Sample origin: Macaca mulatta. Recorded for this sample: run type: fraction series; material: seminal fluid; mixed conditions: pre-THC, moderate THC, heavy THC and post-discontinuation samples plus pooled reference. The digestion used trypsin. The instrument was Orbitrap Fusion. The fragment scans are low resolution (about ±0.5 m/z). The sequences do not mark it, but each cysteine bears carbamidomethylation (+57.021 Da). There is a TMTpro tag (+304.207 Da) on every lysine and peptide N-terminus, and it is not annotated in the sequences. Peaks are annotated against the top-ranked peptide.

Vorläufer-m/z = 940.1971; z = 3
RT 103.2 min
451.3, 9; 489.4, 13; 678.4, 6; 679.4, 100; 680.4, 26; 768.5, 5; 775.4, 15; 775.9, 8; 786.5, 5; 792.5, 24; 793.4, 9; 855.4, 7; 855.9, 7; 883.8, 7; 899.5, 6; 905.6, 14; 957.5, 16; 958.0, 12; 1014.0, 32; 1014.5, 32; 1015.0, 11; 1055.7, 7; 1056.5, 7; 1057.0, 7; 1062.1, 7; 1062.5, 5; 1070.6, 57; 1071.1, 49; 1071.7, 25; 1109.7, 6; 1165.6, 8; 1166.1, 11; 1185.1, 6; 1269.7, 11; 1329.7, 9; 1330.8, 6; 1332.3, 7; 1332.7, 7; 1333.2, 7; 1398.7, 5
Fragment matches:
- y1, 451.3
- b2, 489.4
- y15^3, 678.4
- y3, 679.4
- y3 iso1, 680.4
- b12^2, 775.4
- b5, 786.5
- y4, 792.5
- y4 iso1, 793.4
- b13^2, 855.4
- b14^2, 883.8
- b6, 899.5
- y5, 905.6
- b15^2, 957.5
- b16^2, 1014.5
- b8, 1055.7
- b17^2, 1070.6
- y7, 1109.7
- y18^2, 1166.1
- b19^2, 1185.1
- y8, 1269.7
- y9, 1398.7
Leading candidate: AIPSIIGVNNHECGFLLPMK - almost certain, 99%
Mods: only the fixed ones; Formula: C115[13C]14H210N28[15N]4O33S2; Calculated mass: 2817.5531 Da; Error: +5.8 ppm; Taxon: Macaca mulatta